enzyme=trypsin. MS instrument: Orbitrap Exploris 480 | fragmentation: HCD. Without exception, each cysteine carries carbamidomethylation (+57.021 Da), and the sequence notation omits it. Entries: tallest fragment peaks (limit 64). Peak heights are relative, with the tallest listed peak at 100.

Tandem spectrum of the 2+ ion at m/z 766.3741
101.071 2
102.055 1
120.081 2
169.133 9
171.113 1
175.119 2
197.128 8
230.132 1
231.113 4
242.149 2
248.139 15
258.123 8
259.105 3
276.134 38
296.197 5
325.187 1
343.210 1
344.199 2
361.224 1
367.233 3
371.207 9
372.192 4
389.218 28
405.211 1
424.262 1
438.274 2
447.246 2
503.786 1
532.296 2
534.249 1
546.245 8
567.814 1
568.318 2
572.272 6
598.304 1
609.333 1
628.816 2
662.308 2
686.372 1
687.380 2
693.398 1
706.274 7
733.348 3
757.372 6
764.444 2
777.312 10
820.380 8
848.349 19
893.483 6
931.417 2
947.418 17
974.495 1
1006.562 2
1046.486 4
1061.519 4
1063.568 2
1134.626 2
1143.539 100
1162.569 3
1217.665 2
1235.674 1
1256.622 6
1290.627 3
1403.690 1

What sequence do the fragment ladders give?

From precursor m/z 766.3741 and charge 2+, the neutral mass comes to 1530.734 Da.

y ladder as read from the C-terminus, with water plus a proton (19.018) as the base:
y1 175.119: +156.101 = R
y? 546.245: +371.126 = a gap (residues unknown)
y? 706.274: +160.029 = C(+57.02)
y? 777.312: +71.038 = A
y? 848.349: +71.037 = A
y? 947.418: +99.069 = V
y? 1046.486: +99.068 = V
y? 1143.539: +97.053 = P
y? 1256.622: +113.083 = L/I
y? 1403.690: +147.068 = F
How far from the last y ion to MH+? 128.05 = Q

With a proton (1.007) as the starting point, the b ladder from the N-terminus reads:
b2 276.134: +275.127 = a gap, perhaps F + Q, or K + M(+15.99)
b3 389.218: +113.084 = L/I

These singly charged ions give only part of the sequence: QFLPVVAAC(371.126 Da)R. L is written for L/I.

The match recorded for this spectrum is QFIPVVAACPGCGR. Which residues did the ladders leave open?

PGC[Carbamidomethyl]G weighs 371.126, for the gap of 371.126.
Peptide mass: 1530.744 Da (calculated).

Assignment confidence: 0.90
Explained peaks: 101.071 is a1, 120.081 is immonium F, 169.133 is int. PV-CO, 171.113 is int. VA, 175.119 is y1, 197.128 is int. PV, 242.149 is int. VAA, 248.139 is a2, 258.123 is b2-H2O, 259.105 is b2-NH3, 276.134 is b2, 296.197 is int. PVV, 361.224 is a3, 367.233 is int. PVVA, 371.207 is b3-H2O, 372.192 is b3-NH3, 389.218 is b3, 546.245 is y5, 568.318 is b5-NH3, 572.272 is y11^2+, 598.304 is int. PVVAAC, 628.816 is y12^2+, 706.274 is y6, 757.372 is prec-H2O^2+, 777.312 is y7, 848.349 is y8, 947.418 is y9, 1046.486 is y10, 1143.539 is y11, 1256.622 is y12, 1403.690 is y13
Looks chimeric with: GRPLPTAAELGATLQSAQETER/3 at m/z 766.07, with 405.211 is y3, 534.249 is y4, 662.308 is y5, 693.398 is b7, 733.348 is y6, 764.444 is b8, 820.380 is y7, 893.483 is b9, 1006.562 is b10, 1061.519 is y9, 1134.626 is b12, 1162.569 is y10, 1235.674 is b13, 1290.627 is y12